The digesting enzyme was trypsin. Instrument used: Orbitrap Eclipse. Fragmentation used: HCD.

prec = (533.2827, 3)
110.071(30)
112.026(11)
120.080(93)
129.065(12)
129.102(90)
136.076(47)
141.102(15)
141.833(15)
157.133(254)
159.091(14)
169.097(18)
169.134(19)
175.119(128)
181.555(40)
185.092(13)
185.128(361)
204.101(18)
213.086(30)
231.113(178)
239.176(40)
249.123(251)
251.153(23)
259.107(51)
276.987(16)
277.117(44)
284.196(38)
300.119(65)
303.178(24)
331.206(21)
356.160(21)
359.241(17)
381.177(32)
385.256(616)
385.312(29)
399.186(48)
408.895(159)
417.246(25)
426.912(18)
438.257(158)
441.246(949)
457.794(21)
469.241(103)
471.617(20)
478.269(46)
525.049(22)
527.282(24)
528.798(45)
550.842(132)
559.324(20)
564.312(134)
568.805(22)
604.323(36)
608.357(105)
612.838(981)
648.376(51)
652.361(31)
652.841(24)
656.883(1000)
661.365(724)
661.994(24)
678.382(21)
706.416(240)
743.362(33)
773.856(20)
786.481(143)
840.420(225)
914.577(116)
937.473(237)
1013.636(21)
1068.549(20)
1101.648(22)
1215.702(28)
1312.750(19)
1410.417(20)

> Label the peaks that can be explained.
175.119 (y1+); 385.256 (y3+); 478.269 (y8++); 528.798 (y9++); 564.312 (y10++); 612.838 (y11++); 408.895 (y11+++); 661.365 (y12++); 441.246 (y12+++); 277.117 (b2+); 604.323 (y11-NH3++); 652.361 (y12-H2O++); 259.107 (b2-H2O+); 356.160 (b3-H2O+); 249.123 (a2+); 527.282 (p-H2O+++); 120.080 (Imm-F)

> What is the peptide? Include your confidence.
EFPPATAREVDPLR (0.99)
Likely interfering peptide: ALVPDSVKKELLQR (3+, m/z 532.65): 185.128 (b2+); 284.196 (b3+); 303.178 (y2+); 786.481 (y6+); 914.577 (y7+); 1215.702 (y10+); 1312.750 (y11+)